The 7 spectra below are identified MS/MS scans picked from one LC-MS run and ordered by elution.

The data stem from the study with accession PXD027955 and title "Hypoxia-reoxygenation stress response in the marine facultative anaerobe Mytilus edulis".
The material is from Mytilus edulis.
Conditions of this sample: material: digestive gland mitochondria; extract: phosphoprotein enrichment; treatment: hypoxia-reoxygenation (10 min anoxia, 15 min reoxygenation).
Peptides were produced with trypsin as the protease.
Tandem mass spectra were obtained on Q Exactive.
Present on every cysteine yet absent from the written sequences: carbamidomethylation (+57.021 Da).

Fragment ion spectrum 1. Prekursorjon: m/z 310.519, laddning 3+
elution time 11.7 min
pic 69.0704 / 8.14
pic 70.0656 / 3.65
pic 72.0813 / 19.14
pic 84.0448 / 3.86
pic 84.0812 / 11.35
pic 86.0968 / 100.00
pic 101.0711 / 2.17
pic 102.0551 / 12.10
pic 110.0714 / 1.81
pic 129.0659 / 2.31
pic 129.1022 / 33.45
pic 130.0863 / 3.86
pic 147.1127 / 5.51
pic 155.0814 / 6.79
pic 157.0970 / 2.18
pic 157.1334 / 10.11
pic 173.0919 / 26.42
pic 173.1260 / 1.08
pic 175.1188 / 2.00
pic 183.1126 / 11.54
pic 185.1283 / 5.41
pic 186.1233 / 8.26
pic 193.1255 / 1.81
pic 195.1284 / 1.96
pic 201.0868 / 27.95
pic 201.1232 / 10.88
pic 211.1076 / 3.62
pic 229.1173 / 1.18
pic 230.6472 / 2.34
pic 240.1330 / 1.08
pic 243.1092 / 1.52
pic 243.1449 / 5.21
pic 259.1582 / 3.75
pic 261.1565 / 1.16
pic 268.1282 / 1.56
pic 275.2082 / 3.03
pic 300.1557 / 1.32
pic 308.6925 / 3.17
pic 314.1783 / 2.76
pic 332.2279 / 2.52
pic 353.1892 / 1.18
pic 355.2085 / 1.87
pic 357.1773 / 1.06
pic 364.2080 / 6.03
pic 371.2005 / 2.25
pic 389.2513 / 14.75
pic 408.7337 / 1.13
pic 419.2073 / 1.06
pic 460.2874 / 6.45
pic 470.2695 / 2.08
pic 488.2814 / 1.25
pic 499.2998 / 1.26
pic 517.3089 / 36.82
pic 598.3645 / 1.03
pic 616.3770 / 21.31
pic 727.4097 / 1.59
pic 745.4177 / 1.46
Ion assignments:
- Imm-V, 72.0813
- Imm-E-H2O, 84.0448
- Imm-K-NH3, 84.0812
- Imm-L/I, 86.0968
- int. GA-CO, 101.0711
- Imm-E, 102.0551
- int. GA, 129.0659
- y(1)-H2O, 129.1022
- y(1)-NH3, 130.0863
- y(1), 147.1127
- int. VG, 157.0970
- a(2), 157.1334
- int. AE-CO, 173.0919
- b(2), 185.1283
- int. GK, 186.1233
- y(4)^2+, 195.1284
- int. AE, 201.0868
- int. EV-CO, 201.1232
- int. EV-H2O, 211.1076
- int. EV, 229.1173
- y(5)^2+, 230.6472
- int. GAGG, 243.1092
- int. GGK, 243.1449
- y(6)^2+, 259.1582
- y(2), 275.2082
- int. AEV, 300.1557
- y(7)^2+, 308.6925
- y(3), 332.2279
- int. AEVG, 357.1773
- y(8)-H2O^2+, 364.2080
- y(4), 389.2513
- y(9)^2+, 408.7337
- y(5), 460.2874
- y(6), 517.3089
- y(7), 616.3770
- y(8)-H2O, 727.4097
- y(8), 745.4177
Proposed peptide: IAEVGAGGKK
Estimated confidence: 0.99
Modified residues: none
Matched intensity: 88%
From protein: PURA (MEDL_38951, A0A8S3SWU9)
Residues: 50-59

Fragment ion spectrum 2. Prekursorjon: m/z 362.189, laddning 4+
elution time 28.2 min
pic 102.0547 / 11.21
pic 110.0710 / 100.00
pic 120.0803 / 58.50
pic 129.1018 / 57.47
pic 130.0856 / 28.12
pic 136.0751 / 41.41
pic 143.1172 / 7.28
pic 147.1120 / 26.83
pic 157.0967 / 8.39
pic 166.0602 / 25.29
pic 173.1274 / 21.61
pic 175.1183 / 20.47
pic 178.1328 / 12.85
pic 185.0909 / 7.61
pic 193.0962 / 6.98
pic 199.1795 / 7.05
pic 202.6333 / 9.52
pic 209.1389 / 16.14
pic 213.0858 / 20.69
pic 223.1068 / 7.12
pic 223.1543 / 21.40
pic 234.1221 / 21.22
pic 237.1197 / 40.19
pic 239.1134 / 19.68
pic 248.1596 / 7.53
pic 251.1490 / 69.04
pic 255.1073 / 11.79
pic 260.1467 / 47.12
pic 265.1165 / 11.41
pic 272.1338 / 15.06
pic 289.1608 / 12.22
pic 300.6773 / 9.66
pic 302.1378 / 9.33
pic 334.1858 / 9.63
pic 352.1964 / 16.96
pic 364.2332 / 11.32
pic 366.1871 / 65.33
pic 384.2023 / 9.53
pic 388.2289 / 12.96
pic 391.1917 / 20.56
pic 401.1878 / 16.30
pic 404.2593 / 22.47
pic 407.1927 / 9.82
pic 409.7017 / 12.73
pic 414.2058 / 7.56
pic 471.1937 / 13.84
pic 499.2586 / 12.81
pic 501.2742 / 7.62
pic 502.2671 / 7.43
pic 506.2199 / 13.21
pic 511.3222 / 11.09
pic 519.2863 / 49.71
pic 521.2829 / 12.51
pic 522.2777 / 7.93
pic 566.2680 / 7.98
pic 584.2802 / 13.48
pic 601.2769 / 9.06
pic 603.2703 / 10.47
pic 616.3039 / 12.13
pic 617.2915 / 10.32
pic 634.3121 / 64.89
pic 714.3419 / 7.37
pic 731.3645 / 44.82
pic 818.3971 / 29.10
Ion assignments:
- Imm-H, 110.0710
- y(1)-H2O, 129.1018
- y(1)-NH3, 130.0856
- Imm-Y, 136.0751
- y(1), 147.1120
- int. SP-CO, 157.0967
- int. SP, 185.0909
- a(2), 199.1795
- y(3)^2+, 202.6333
- int. PD, 213.0858
- int. LH-CO, 223.1543
- int. HT, 239.1134
- y(2), 248.1596
- int. LH, 251.1490
- y(4)^2+, 260.1467
- int. TY, 265.1165
- int. DR, 272.1338
- int. LHT-H2O, 334.1858
- int. LHT, 352.1964
- b(3), 364.2332
- y(6)^2+, 366.1871
- y(7)-NH3^2+, 401.1878
- y(3), 404.2593
- y(10)^3+, 407.1927
- y(7)^2+, 409.7017
- y(4)-H2O, 501.2742
- y(4), 519.2863
- y(10)-H2O^2+, 601.2769
- y(5)-H2O, 616.3039
- y(5)-NH3, 617.2915
- y(5), 634.3121
- y(6)-NH3, 714.3419
- y(6), 731.3645
- y(7), 818.3971
Proposed peptide: LLHTYSPDDRTK
Estimated confidence: 0.99
Modified residues: none
Matched intensity: 66%
From protein: Delta-1-pyrroline-5-carboxylate synthase (MEDL_37784, A0A8S3T1Z1)
Residues: 303-314

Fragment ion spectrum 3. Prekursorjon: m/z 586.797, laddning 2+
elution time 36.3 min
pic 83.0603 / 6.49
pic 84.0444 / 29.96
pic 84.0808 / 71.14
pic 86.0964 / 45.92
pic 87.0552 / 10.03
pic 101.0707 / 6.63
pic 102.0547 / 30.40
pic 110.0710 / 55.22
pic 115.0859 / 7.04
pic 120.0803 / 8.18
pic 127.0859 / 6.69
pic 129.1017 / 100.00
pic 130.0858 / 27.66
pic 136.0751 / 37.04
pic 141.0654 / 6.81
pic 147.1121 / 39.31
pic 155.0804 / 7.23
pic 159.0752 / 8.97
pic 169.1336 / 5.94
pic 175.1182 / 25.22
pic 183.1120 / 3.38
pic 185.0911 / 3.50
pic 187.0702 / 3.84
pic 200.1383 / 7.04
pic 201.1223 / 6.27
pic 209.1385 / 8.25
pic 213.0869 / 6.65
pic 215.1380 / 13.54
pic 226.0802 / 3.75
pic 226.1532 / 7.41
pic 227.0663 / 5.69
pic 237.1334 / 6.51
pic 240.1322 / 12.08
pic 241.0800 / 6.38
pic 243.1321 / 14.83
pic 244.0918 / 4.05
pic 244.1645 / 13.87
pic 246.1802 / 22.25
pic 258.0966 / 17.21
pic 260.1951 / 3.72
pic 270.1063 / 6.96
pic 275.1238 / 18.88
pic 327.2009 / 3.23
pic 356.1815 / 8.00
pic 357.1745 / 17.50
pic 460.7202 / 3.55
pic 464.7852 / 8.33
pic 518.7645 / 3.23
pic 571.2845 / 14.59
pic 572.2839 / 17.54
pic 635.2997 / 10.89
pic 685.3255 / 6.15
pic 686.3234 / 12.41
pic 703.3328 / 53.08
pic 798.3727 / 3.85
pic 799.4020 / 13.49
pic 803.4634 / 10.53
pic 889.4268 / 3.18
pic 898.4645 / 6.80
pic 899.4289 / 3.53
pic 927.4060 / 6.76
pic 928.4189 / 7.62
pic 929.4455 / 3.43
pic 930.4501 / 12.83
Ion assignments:
- Imm-E-H2O, 84.0444
- Imm-K-NH3, 84.0808
- Imm-N, 87.0552
- Imm-E, 102.0547
- Imm-H, 110.0710
- Imm-F, 120.0803
- y(1)-H2O, 129.1017
- y(1)-NH3, 130.0858
- Imm-Y, 136.0751
- y(1), 147.1121
- y(2), 246.1802
- b(2), 275.1238
- b(3)-H2O, 356.1815
- b(5), 635.2997
- y(6), 799.4020
- y(7), 898.4645
- b(7), 927.4060
Proposed peptide: HHVFNYEVK
Estimated confidence: 0.99
Modified residues: none
Matched intensity: 52%
From protein: Tyrosine-protein kinase (MEDL_33997, A0A8S3SQZ9)
Residues: 374-382

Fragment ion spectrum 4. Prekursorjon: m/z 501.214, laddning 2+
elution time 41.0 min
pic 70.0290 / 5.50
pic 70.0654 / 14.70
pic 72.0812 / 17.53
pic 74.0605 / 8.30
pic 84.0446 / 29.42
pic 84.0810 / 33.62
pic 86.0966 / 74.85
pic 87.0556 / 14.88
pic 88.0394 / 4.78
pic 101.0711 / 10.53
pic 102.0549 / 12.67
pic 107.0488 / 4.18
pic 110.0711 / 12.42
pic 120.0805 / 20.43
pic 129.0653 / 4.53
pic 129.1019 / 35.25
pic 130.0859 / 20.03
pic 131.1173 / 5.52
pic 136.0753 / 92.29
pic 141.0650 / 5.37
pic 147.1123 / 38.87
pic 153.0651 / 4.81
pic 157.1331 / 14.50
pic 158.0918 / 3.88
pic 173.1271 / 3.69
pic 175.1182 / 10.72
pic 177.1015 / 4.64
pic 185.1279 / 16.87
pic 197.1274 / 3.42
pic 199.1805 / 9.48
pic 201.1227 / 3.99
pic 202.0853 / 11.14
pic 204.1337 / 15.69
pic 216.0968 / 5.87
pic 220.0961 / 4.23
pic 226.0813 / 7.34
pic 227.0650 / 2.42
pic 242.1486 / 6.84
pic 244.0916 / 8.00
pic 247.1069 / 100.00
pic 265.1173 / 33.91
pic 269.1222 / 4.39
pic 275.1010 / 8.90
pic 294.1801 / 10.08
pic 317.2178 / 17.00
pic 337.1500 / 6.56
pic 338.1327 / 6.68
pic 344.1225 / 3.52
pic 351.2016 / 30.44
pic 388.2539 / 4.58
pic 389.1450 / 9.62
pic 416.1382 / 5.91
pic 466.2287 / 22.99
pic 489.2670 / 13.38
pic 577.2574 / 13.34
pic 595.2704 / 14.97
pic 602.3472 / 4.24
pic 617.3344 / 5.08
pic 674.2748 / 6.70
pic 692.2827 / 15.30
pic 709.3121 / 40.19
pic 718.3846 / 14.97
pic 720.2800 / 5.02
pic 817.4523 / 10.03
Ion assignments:
- Imm-E-H2O, 84.0446
- Imm-K-NH3, 84.0810
- Imm-N, 87.0556
- Imm-D, 88.0394
- a(1), 102.0549
- Imm-F, 120.0805
- y(1)-H2O, 129.1019
- y(1)-NH3, 130.0859
- Imm-Y, 136.0753
- y(1), 147.1123
- a(2), 265.1173
- b(2)-H2O, 275.1010
- y(2), 294.1801
- y(3), 351.2016
- b(3)-H2O, 389.1450
- int. NEDG, 416.1382
- y(4), 466.2287
- y(5)-H2O, 577.2574
- y(5), 595.2704
- y(6)-NH3, 692.2827
- y(6), 709.3121
Proposed peptide: EYNEDGFK
Estimated confidence: 0.99
Modified residues: none
Matched intensity: 50%
From protein: ACTR1 (MEDL_5321, A0A8S3Q404)
Residues: 358-365

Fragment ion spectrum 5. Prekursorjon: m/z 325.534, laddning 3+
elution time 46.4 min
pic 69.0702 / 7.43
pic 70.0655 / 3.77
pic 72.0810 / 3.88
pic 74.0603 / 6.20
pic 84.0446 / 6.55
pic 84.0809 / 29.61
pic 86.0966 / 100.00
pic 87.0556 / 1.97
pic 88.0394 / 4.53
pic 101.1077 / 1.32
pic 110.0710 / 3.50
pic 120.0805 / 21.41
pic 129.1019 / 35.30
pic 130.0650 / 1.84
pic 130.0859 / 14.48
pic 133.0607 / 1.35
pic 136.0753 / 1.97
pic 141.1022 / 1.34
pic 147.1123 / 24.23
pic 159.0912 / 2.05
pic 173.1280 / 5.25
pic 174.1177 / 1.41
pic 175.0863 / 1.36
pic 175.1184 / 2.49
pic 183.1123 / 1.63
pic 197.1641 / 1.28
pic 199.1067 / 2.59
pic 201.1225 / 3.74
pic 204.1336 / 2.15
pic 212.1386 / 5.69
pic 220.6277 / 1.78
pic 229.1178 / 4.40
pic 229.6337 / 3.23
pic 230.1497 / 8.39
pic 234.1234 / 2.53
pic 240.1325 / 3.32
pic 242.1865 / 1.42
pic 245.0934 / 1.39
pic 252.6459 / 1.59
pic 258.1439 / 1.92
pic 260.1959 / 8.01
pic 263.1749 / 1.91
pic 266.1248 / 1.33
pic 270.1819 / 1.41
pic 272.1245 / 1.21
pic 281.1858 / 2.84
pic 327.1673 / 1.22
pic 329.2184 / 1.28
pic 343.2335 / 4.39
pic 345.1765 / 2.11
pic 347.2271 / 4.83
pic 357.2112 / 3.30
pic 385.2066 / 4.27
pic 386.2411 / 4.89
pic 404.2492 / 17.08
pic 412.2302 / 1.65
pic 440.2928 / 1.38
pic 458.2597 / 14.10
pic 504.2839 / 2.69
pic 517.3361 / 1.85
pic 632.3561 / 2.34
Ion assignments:
- y(1)^2+, 74.0603
- Imm-K-NH3, 84.0809
- Imm-L/I, 86.0966
- Imm-D, 88.0394
- Imm-K, 101.1077
- y(1)-H2O, 129.1019
- y(1)-NH3, 130.0859
- y(1), 147.1123
- int. SI-CO, 173.1280
- y(3)^2+, 174.1177
- int. SI-H2O, 183.1123
- int. SI, 201.1225
- b(2)-H2O, 212.1386
- b(4)-H2O^2+, 220.6277
- int. ID, 229.1178
- b(4)^2+, 229.6337
- b(2), 230.1497
- int. IGS-H2O, 240.1325
- y(2)-H2O, 242.1865
- int. IGS, 258.1439
- y(2), 260.1959
- y(3)-H2O, 329.2184
- b(3), 343.2335
- y(3), 347.2271
- int. KID, 357.2112
- y(4)-H2O, 386.2411
- y(4), 404.2492
- b(4), 458.2597
- y(5), 517.3361
- y(6), 632.3561
Proposed peptide: TKIDIGSIK
Estimated confidence: 0.99
Modified residues: none
Matched intensity: 77%

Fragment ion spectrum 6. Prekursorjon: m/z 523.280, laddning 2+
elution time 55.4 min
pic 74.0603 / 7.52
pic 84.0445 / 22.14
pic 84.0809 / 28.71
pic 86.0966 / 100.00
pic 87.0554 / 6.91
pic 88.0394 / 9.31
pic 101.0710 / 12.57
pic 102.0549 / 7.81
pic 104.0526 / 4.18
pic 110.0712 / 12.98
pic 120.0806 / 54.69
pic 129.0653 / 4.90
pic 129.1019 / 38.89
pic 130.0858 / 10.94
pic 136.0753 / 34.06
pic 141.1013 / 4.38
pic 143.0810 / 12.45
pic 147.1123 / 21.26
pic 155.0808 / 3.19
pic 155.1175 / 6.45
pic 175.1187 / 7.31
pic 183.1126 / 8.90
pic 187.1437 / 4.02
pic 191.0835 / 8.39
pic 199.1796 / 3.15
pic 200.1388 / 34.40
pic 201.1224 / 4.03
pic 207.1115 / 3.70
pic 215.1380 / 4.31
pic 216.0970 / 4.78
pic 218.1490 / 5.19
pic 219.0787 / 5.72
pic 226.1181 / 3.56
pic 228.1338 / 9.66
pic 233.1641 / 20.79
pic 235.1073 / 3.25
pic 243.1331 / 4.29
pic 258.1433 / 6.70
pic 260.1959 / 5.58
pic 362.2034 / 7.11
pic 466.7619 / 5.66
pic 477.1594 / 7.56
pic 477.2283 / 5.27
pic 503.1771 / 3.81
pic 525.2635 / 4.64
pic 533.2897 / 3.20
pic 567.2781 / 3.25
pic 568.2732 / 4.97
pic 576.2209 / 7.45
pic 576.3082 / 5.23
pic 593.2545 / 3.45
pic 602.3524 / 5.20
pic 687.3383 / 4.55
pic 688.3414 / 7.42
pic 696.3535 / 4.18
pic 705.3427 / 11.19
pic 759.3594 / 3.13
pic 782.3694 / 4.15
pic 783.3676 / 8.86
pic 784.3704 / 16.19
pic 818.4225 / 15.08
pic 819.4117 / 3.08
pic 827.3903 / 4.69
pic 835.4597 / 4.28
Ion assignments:
- Imm-T, 74.0603
- Imm-E-H2O, 84.0445
- Imm-K-NH3, 84.0809
- Imm-L/I, 86.0966
- a(1), 87.0554
- Imm-D, 88.0394
- Imm-E, 102.0549
- y(1)-H2O, 129.1019
- y(1)-NH3, 130.0858
- y(1), 147.1123
- a(2), 200.1388
- b(2), 228.1338
- y(4), 477.2283
- y(6), 705.3427
- y(7), 818.4225
Proposed peptide: NLIEVNTDK
Estimated confidence: 0.99
Modified residues: none
Matched intensity: 47%

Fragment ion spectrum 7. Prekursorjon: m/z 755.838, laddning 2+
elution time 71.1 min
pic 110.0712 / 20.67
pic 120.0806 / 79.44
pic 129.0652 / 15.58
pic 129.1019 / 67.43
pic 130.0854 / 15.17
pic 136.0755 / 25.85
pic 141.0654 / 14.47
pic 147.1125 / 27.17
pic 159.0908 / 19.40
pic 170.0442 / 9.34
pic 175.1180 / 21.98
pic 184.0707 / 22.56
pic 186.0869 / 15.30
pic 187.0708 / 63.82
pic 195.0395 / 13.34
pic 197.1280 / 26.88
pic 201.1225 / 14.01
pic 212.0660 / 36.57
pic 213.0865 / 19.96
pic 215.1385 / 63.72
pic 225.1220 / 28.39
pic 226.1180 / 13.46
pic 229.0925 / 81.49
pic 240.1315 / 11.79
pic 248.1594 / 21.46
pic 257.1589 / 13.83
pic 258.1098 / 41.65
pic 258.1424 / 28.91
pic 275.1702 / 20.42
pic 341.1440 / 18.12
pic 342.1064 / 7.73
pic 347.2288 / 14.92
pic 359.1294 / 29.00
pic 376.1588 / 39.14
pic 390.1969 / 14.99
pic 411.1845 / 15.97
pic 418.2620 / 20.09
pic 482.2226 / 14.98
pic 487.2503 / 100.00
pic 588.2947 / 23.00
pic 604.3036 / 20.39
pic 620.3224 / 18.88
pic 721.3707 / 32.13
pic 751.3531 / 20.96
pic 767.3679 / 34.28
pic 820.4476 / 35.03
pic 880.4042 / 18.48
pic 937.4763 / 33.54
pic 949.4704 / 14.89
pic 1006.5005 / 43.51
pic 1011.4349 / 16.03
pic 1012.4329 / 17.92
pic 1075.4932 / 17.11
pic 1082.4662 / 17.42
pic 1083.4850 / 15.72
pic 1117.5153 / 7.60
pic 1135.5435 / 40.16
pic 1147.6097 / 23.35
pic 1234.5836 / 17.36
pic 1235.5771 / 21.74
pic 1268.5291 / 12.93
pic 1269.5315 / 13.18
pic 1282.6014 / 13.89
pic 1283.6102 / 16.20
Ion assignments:
- y(1)-H2O, 129.1019
- y(1)-NH3, 130.0854
- Imm-Y, 136.0755
- y(1), 147.1125
- a(2), 215.1385
- b(2)-H2O, 225.1220
- y(2)-H2O, 257.1589
- y(2)-NH3, 258.1424
- y(2), 275.1702
- int. PDQ, 341.1440
- y(3), 390.1969
- b(4)-H2O, 411.1845
- b(5)-H2O, 482.2226
- y(4), 487.2503
- y(5), 588.2947
- y(6), 751.3531
- y(7), 880.4042
- y(8), 1011.4349
- y(8) M+1, 1012.4329
- y(9), 1082.4662
- y(11), 1268.5291
- y(11) M+1, 1269.5315
Proposed peptide: ELGEAMEYTPDQK
Estimated confidence: 0.99
Modified residues: none
Matched intensity: 36%
From protein: Large ribosomal subunit protein bL32m (MEDL_62469, A0A8S3V3A2)
Residues: 131-143